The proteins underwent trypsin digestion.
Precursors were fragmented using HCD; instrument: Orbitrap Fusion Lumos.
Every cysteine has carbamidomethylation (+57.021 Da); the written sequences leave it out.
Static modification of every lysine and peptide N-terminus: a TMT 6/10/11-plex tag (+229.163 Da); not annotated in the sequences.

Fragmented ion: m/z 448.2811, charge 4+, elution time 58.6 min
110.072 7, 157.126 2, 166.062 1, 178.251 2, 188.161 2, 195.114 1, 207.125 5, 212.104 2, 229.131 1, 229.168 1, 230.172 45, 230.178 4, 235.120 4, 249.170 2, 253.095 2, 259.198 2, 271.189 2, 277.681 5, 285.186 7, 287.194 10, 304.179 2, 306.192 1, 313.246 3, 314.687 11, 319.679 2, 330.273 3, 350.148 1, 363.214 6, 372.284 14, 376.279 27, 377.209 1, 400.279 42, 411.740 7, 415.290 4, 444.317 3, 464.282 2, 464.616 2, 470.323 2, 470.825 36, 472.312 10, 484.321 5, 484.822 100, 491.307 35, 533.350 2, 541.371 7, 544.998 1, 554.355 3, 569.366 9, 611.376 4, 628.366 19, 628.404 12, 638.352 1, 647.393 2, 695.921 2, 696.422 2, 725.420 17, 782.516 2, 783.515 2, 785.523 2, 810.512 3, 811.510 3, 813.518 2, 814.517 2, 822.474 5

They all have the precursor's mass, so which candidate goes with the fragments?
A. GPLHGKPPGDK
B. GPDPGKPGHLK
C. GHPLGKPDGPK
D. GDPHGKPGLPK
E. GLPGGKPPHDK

The answer is GLPGGKPPHDK, option E. The b and y ion matches total 4 for A, 2 for B, 2 for C, 2 for D and 17 for E.

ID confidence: high, 99%
Marked peaks: 376.279 [y1], 491.307 [y2], 628.366 [y3], 314.687 [y3++], 725.420 [y4], 363.214 [y4++], 822.474 [y5], 411.740 [y5++], 647.393 [y8++], 695.921 [y9++], 464.282 [y9+++], 287.194 [b1], 400.279 [b2], 554.355 [b4], 611.376 [b5], 484.822 [b6++], 533.350 [b7++], 259.198 [a1], 372.284 [a2], 195.114 [int. PP], 207.125 [int. PH-CO], 212.104 [int. PGG], 235.120 [int. PH], 253.095 [int. HD], 350.148 [int. PHD], 415.290 [int. GK], 472.312 [int. GGK], 569.366 [int. PGGK], 110.072 [imm H], 230.172 [tag ion], 464.616 [y9+++ iso1], 696.422 [y9++ iso1]